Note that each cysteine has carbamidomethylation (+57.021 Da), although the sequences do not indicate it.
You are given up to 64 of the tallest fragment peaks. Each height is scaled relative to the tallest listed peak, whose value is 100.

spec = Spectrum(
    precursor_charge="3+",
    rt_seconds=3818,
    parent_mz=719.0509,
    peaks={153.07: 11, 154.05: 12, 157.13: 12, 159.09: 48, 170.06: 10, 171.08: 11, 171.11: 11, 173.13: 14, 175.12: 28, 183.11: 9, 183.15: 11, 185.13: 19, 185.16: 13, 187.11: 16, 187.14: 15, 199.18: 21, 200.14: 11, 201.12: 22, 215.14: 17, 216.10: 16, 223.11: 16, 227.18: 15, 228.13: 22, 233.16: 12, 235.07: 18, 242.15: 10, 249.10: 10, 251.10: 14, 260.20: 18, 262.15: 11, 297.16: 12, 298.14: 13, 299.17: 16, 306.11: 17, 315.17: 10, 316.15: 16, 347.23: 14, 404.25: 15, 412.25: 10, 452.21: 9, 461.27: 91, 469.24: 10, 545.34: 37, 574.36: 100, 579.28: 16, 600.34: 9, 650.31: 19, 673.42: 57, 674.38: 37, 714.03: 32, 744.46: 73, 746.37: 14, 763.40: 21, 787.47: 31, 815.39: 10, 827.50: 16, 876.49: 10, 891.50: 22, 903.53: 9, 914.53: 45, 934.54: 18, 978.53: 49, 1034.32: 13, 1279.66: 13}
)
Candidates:
1) YSTNLALLSDVSM(ox)AVLGGSLK | 99%
PTMs: oxidation on M13; Matched intensity: 67%; Taxon: Aliivibrio salmonicida
Fragment ions: 260.20 y2, 347.23 y3, 404.25 y4, 461.27 y5, 574.36 y6, 673.42 y7, 744.46 y8, 891.50 y9, 978.53 y10, 1279.66 y13, 251.10 b2, 579.28 b5, 650.31 b6, 763.40 b7, 876.49 b8, 827.50 y9-CH4SO, 914.53 y10-CH4SO, 746.37 b7-NH3, 223.11 a2, 157.13 int LA-CO, 171.11 int AV, 173.13 int LS-CO, 183.11 int LS-H2O, 185.13 int LA, 187.11 int VS, 199.18 int LL-CO, 200.14 int NL-CO, 201.12 int LS, 216.10 int TN, 227.18 int LL, 228.13 int NL, 235.07 int SM(ox), 298.14 int LSD-H2O, 299.17 int NLA, 306.11 int SM(ox)A, 315.17 int LGGS, 316.15 int LSD, 412.25 int NLAL

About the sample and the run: Derived from Aliivibrio salmonicida LFI1238. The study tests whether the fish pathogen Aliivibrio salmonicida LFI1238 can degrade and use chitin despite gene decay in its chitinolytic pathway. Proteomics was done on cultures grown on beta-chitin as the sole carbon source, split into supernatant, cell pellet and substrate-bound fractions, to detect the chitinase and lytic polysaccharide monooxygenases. The proteins underwent trypsin digestion. Spectra were recorded on Q Exactive using HCD fragmentation.